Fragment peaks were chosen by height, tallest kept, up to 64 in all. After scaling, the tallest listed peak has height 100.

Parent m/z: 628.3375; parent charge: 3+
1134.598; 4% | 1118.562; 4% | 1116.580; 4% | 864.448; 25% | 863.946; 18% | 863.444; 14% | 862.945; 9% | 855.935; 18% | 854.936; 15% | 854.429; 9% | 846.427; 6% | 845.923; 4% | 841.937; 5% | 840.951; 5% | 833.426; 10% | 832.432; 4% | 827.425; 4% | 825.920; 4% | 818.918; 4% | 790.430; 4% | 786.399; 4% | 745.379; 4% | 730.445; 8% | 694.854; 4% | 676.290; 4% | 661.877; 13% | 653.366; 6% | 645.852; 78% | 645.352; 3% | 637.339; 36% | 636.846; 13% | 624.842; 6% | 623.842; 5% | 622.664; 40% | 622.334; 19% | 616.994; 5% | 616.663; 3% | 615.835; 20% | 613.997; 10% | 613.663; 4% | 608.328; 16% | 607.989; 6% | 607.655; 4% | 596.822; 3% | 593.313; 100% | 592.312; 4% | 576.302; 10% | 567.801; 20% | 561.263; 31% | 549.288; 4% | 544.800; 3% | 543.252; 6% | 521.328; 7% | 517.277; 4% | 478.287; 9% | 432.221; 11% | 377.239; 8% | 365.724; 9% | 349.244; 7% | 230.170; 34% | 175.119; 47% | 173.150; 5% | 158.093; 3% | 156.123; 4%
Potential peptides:
- [TMT6plex]-FTDTRK[TMT6plex]DEQER [99%]
Share of listed intensity explained: 60%; Backbone bonds with an ion: 9 of 10; Source protein: Elongation factor 2 (EEF2, P13639); Location: 56-66; Species: Homo sapiens
Labelled peaks:
mz,ion
175.119,y_1
432.221,y_3
561.263,y_4
676.290,y_5
517.277,y_6++
645.852,y_8++
377.239,b_1
478.287,b_2
593.313,b_3
661.877,b_7++
790.430,b_9++
158.093,y_1-NH3
543.252,y_4-H2O
636.846,y_8-H2O++
637.339,y_8-NH3++
694.854,y_9-NH3++
745.379,y_10-NH3++
653.366,b_7-NH3++
349.244,a_1
622.334,precursor-H2O+++
622.664,precursor-NH3+++
730.445,int. DTRK[TMT6plex]
230.170,intact tag

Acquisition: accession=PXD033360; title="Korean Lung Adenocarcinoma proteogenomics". Derived from Homo sapiens. enzyme=trypsin. How were the spectra acquired? On Q Exactive, using HCD.